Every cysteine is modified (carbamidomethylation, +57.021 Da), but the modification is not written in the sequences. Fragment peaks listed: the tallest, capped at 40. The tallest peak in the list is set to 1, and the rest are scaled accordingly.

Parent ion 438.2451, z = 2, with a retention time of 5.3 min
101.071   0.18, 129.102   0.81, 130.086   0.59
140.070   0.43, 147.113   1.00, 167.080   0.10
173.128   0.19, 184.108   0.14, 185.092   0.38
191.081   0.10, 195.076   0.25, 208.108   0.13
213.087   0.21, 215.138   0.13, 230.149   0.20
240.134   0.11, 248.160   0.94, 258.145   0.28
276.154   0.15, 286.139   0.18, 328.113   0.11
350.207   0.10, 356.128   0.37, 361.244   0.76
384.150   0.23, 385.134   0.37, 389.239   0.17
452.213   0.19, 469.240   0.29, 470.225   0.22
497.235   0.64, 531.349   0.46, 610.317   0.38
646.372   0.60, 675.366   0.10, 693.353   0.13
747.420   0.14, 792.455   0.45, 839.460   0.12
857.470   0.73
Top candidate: QTDGILTK
Probability: 0.99
Modified residues: none
Elemental formula: C37H66N10O14
Precursor mass error: -0.4 ppm
Share of listed intensity explained: 61%
Backbone bonds with an ion: 6 of 7
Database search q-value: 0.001
Precursor neutral mass: 874.476 Da
Marked peaks: 147.113 (y1) | 248.160 (y2) | 129.102 (y1-H2O) | 361.244 (y3) | 497.235 (b5-H2O) | 646.372 (y6) | 130.086 (y1-NH3) | 531.349 (y5) | 610.317 (b6-H2O) | 385.134 (b4-NH3) | 384.150 (b4-H2O) | 213.087 (b2-NH3) | 230.149 (y2-H2O) | 286.139 (DGI internal) | 101.071 (a1) | 747.420 (y7) | 215.138 (LT internal) | 328.113 (b3-NH3)

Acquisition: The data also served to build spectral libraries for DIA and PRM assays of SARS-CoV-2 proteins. The digesting enzyme was trypsin. Spectrometer: Orbitrap Fusion Lumos.